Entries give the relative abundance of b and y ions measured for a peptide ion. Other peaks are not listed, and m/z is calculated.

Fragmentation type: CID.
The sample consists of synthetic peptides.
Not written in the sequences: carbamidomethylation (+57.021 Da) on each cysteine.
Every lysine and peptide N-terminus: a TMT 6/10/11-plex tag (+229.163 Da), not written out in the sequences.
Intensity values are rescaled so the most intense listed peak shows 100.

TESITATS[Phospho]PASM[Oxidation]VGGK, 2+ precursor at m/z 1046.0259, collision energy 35
    331.218/6 b1
    376.276/33 y1
    433.297/7 y2
    460.260/10 b2
    490.319/14 y3
    496.276/2 y8²⁺
    547.292/11 b3
    579.775/3 y9²⁺
    589.387/12 y4
    630.299/4 y10²⁺
    660.377/23 b4
    665.817/2 y11²⁺
    716.341/5 y12²⁺
    736.422/8 y5
    761.424/20 b5
    772.883/6 y13²⁺
    816.399/14 y14²⁺
    823.455/15 y6
    832.461/23 b6
    894.492/6 y7
    933.509/24 b7
    991.544/100 y8
    1100.507/6 b8
    1158.543/13 y9
    1197.560/2 b9
    1259.590/12 y10
    1268.597/6 b10
    1330.628/7 y11
    1355.629/2 b11
    1431.675/7 y12
    1502.665/5 b12
    1544.759/2 y13
    1601.733/7 b13
    1631.791/3 y14
    1658.755/1 b14
    1715.776/6 b15

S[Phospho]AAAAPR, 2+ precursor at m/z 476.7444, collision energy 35
    175.119/28 y1
    272.172/46 y2
    278.664/2 y6²⁺
    343.209/42 y3
    397.169/30 b1
    414.246/32 y4
    468.206/100 b2
    485.283/16 y5
    539.243/22 b3
    556.320/39 y6
    610.280/41 b4
    681.317/50 b5
    778.370/11 b6

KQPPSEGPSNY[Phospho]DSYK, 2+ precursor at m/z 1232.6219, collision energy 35
    376.276/9 y1
    539.339/6 y2
    587.428/39 b1
    593.255/2 y7²⁺
    626.371/49 y3
    670.292/2 y9²⁺
    683.890/4 b9²⁺
    715.487/100 b2
    741.398/4 y4
    778.329/1 y11²⁺
    812.539/3 b3
    862.426/2 b11²⁺
    875.382/3 y13²⁺
    909.592/2 b4
    919.940/3 b12²⁺
    939.411/4 y14²⁺
    963.456/7 b13²⁺
    984.428/6 y5
    996.624/12 b5
    1044.988/6 b14²⁺
    1098.471/7 y6
    1125.667/92 b6
    1182.688/51 b7
    1185.503/39 y7
    1282.555/12 y8
    1339.577/37 y9
    1366.773/4 b9
    1480.816/5 b10
    1555.651/22 y11
    1652.704/18 y12
    1723.846/4 b11
    1749.757/55 y13
    1838.873/33 b12

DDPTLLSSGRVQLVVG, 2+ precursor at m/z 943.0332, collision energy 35
    345.197/16 b1
    457.775/2 y9²⁺
    460.224/76 b2
    557.277/1 b3
    614.387/1 y6
    636.343/5 b10²⁺
    658.325/4 b4
    685.878/2 b11²⁺
    713.425/1 y14²⁺
    749.907/14 b12²⁺
    770.488/4 y7
    771.409/11 b5
    806.449/27 b13²⁺
    827.510/4 y8
    855.983/70 b14²⁺
    884.493/16 b6
    905.517/61 b15²⁺
    914.542/22 y9
    971.525/4 b7
    1001.574/14 y10
    1058.557/1 b8
    1114.658/11 y11
    1115.578/4 b9
    1227.742/4 y12
    1271.679/1 b10
    1328.790/2 y13
    1425.842/100 y14
    1540.869/10 y15

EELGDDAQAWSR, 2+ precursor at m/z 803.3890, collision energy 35
    262.151/1 y2
    359.213/12 b1
    448.230/3 y3
    488.255/27 b2
    519.267/5 y4
    601.339/15 b3
    647.326/4 y5
    658.361/6 b4
    718.363/100 y6
    773.388/64 b5
    833.390/53 y7
    888.415/86 b6
    948.417/4 y8
    959.452/8 b7
    1005.438/19 y9
    1087.510/13 b8
    1118.522/21 y10
    1158.548/19 b9
    1247.565/11 y11
    1344.627/4 b10
    1431.659/4 b11

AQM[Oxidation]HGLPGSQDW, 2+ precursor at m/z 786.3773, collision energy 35
    429.266/2 b2
    442.237/3 b6²⁺
    448.183/1 y3
    519.274/2 b8²⁺
    535.215/1 y4
    562.790/1 b9²⁺
    576.301/2 b3
    626.819/8 b10²⁺
    684.332/29 b11²⁺
    689.289/100 y6
    713.360/11 b4
    770.382/7 b5
    802.373/3 y7
    859.394/3 y8
    883.466/97 b6
    980.518/1 b7
    996.453/2 y9
    1037.540/2 b8
    1124.572/2 b9

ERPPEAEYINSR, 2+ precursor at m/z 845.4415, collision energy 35
    359.213/13 b1
    376.194/5 y3
    455.253/2 b6²⁺
    489.278/2 y4
    515.314/42 b2
    519.775/5 b7²⁺
    588.288/4 y10²⁺
    601.306/7 b8²⁺
    652.341/49 y5
    657.848/15 b9²⁺
    666.339/53 y11²⁺
    709.419/5 b4
    714.870/7 b10²⁺
    758.386/29 b11²⁺
    781.384/16 y6
    838.462/15 b5
    852.421/25 y7
    909.499/4 b6
    1038.542/36 b7
    1078.516/2 y9
    1175.569/100 y10
    1201.605/5 b8
    1314.689/11 b9
    1331.670/4 y11
    1428.732/5 b10
    1515.764/15 b11